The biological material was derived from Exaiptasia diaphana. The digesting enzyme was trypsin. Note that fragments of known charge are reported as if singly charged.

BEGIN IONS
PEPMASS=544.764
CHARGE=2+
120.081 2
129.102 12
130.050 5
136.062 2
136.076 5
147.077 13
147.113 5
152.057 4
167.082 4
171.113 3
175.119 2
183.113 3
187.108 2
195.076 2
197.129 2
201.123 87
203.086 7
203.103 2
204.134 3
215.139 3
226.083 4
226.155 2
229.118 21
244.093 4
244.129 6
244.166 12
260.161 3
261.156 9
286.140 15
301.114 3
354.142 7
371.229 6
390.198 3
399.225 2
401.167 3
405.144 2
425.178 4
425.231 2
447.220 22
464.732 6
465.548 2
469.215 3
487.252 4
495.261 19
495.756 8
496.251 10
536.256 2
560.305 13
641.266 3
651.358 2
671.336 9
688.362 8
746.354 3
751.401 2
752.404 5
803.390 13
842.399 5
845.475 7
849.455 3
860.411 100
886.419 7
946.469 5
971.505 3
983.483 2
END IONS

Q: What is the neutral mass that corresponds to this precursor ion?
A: 1087.513 Da = 2 × (m/z − 1.00728).

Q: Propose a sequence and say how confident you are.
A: DLGDQLGEGGK
Confidence: firm, 99%

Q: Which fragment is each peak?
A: [(147.113, "y1"), (204.134, "y2"), (261.156, "y3"), (390.198, "y4"), (447.220, "y5"), (560.305, "y6"), (688.362, "y7"), (803.390, "y8"), (860.411, "y9"), (487.252, "y10²⁺"), (229.118, "b2"), (286.140, "b3"), (401.167, "b4"), (129.102, "y1-H2O"), (187.108, "y2-NH3"), (244.129, "y3-NH3"), (671.336, "y7-NH3"), (842.399, "y9-H2O"), (201.123, "a2"), (536.256, "prec-NH3²⁺"), (171.113, "internal LG"), (244.093, "internal DQ"), (301.114, "internal GDQ")]

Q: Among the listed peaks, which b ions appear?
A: b2, b3 and b4.